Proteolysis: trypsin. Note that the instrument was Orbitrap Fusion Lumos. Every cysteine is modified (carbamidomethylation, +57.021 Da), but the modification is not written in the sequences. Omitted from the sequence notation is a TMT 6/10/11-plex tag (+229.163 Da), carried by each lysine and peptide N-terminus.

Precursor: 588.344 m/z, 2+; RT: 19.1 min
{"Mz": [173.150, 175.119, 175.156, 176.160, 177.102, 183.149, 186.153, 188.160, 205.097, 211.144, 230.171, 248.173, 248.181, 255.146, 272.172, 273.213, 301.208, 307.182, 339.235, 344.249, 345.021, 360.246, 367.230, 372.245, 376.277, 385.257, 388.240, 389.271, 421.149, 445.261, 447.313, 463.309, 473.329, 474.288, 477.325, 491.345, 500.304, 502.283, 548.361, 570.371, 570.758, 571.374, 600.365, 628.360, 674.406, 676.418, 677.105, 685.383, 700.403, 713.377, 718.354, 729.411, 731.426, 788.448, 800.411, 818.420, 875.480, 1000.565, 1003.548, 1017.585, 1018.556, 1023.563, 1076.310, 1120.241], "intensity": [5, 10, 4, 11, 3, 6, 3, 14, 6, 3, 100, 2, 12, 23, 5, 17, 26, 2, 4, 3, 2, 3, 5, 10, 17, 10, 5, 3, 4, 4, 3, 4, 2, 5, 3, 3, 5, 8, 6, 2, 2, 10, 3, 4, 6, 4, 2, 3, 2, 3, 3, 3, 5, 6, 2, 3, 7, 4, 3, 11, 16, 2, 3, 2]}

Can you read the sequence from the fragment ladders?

With m/z 588.344 and charge 2+, the precursor has a neutral mass of 1174.673 Da.

Start at 19.018 (water plus a proton) and follow the y series from the C-terminus:
y1 376.277: +357.259 = K(+229.16)
y2 463.309: +87.032 = S
y4 674.406: +211.097 = a gap that may be N + P (this step gives no order)
y5 731.426: +57.020 = G
y6 788.448: +57.022 = G
y7 875.480: +87.032 = S
What remains between the final y ion and the whole peptide (MH+)? 300.20 = A with the terminal +229.16

b series from the N-terminal end, starting value H+ (1.007):
b1 301.208: +300.201 = A with the terminal +229.16
b2 388.240: +87.032 = S
b3 445.261: +57.021 = G
b4 502.283: +57.022 = G
b6 713.377: +211.094 = a gap that may be N + P (this step gives no order)
b7 800.411: +87.034 = S
Whole peptide (MH+, less water) minus the last b ion: 357.26 = K(+229.16)

That gives ASGG{211.094}SK; these steps do not settle the rest.

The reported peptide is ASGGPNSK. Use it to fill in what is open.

The gap of 211.094 is PN, calculated 211.096.
Peptide mass: 1174.671 Da (calculated).

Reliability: 99%
Ions assigned: 376.277 is y1 +K | 463.309 is y2 +S | 674.406 is y4 +PN | 731.426 is y5 +G | 788.448 is y6 +G | 875.480 is y7 +S | 301.208 is b1 +A | 388.240 is b2 +S | 445.261 is b3 +G | 502.283 is b4 +G | 713.377 is b6 +PN | 800.411 is b7 +S | 273.213 is a1 | 360.246 is a2 | 474.288 is a4 | 685.383 is a6 | 230.171 is whole tag